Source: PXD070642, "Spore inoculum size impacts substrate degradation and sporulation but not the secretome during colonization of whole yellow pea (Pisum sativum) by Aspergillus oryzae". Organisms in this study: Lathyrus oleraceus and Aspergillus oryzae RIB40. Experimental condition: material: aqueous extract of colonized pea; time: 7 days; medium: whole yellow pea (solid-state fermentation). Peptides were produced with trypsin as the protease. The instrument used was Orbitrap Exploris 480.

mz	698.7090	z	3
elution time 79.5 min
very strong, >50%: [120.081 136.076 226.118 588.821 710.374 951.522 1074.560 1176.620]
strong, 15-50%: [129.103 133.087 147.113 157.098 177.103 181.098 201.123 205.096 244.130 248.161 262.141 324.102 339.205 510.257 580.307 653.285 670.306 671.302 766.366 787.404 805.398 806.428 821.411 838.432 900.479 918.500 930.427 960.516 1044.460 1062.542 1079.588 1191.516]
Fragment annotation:
147.113	y_1
248.161	y_2
510.257	y_4
710.374	y_6
838.432	y_7
951.522	y_8
1079.588	y_9
1176.620	y_10
588.821	y_10++
157.098	b_2
244.130	b_3
805.398	b_8
918.500	b_9
821.411	y_7-NH3
1062.542	y_9-NH3
580.307	y_10-NH3++
960.516	y_17-H2O++
226.118	b_3-H2O
339.205	b_4-H2O
787.404	b_8-H2O
900.479	b_9-H2O
129.103	a_2
201.123	internal SI
120.081	imm. F
Candidate: VGSIEFTALPQLQSLDFTK (confident)
Modified residues: none
Elemental formula: C96H152N22O30
Matched intensity: 68%
Backbone bonds with an ion: 11 of 18
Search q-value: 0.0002
Taxon: Aspergillus oryzae
Measured neutral mass: 2093.105 Da
Stretches of unproven order: V1-G2, I4-A8, S14-L15, D16-F17